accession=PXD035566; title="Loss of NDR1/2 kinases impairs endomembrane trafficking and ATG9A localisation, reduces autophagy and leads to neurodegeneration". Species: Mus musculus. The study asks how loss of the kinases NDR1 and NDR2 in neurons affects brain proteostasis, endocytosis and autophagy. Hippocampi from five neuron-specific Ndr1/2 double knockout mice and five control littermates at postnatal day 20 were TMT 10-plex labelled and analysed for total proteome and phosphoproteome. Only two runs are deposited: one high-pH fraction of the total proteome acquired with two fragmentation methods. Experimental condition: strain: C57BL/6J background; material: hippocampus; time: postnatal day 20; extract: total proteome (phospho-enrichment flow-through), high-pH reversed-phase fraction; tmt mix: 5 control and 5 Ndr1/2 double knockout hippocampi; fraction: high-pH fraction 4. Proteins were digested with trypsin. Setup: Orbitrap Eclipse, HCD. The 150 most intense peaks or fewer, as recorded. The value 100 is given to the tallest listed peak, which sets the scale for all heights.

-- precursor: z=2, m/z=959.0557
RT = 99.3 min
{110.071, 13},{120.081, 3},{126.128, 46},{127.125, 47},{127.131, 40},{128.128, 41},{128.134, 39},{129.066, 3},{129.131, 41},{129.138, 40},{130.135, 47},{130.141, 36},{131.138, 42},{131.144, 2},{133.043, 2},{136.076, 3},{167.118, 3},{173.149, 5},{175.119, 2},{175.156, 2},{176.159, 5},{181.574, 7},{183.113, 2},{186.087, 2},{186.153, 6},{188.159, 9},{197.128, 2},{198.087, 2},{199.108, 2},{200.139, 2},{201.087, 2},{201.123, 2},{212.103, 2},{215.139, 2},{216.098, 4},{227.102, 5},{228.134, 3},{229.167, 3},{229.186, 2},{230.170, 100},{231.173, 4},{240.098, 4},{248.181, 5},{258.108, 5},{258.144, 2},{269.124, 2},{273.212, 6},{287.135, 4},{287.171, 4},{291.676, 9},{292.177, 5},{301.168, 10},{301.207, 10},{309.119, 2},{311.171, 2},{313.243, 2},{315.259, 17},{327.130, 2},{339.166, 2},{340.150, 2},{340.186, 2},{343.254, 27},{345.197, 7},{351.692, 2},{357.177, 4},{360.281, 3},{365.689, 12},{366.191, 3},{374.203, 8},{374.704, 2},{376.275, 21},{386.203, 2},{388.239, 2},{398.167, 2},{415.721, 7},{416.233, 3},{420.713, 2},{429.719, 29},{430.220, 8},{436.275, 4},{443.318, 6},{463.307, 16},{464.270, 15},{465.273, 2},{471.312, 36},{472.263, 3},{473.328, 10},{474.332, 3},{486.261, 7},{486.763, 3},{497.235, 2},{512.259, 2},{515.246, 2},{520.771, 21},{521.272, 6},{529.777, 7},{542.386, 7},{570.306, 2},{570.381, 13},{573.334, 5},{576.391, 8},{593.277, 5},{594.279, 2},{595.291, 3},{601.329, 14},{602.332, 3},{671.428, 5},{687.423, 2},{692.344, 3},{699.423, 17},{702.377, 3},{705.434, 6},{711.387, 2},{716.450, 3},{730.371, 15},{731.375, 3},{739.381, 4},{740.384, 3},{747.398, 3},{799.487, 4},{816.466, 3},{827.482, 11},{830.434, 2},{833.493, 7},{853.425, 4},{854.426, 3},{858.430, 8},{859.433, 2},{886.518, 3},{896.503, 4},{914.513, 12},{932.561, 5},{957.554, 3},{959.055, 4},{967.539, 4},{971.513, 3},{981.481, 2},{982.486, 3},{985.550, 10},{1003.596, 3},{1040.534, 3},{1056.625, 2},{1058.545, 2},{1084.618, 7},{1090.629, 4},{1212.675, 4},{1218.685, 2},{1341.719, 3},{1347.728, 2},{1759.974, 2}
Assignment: [TMT6plex]-LQVEQSAVQELSK[TMT6plex]
How sure: 99%
Modifications: a TMT 6/10/11-plex tag on the N-terminus and a TMT 6/10/11-plex tag on K13; Calculated mass: 1916.0984 Da; Mass error: -0.8 ppm; Bond coverage: 12 of 12; Protein match: Nesprin-1 (Syne1, Q6ZWR6); Stretches of unproven order: none
Peak labels: 126.13 is reporter ion | 127.13 is reporter ion | 127.13 is reporter ion | 128.13 is reporter ion | 128.13 is reporter ion | 129.13 is reporter ion | 129.14 is reporter ion | 130.14 is reporter ion | 130.14 is reporter ion | 131.14 is reporter ion | 131.14 is reporter ion | 230.17 is tag ion | 231.17 is tag ion isotope | 258.14 is int SAV | 269.12 is int QSA-H2O | 287.14 is int QSA | 315.26 is a1+ | 339.17 is int QVE-H2O | 343.25 is b1+ | 357.18 is int QVE | 376.28 is y1+ | 386.20 is int QSAV | 443.32 is a2+ | 463.31 is y2+ | 471.31 is b2+ | 542.39 is a3+ | 570.38 is b3+ | 576.39 is y3+ | 601.33 is y9-NH3++ | 671.43 is a4+ | 687.42 is y4-H2O+ | 699.42 is b4+ | 705.43 is y4+ | 799.49 is a5+ | 816.47 is y5-NH3+ | 827.48 is b5+ | 833.49 is y5+ | 886.52 is a6+ | 896.50 is b6-H2O+ | 914.51 is b6+ | 932.56 is y6+ | 957.55 is a7+ | 959.06 is parent++ | 967.54 is b7-H2O+ | 985.55 is b7+ | 1003.60 is y7+ | 1056.63 is a8+ | 1084.62 is b8+ | 1090.63 is y8+ | 1212.68 is b9+ | 1218.69 is y9+ | 1341.72 is b10+ | 1347.73 is y10+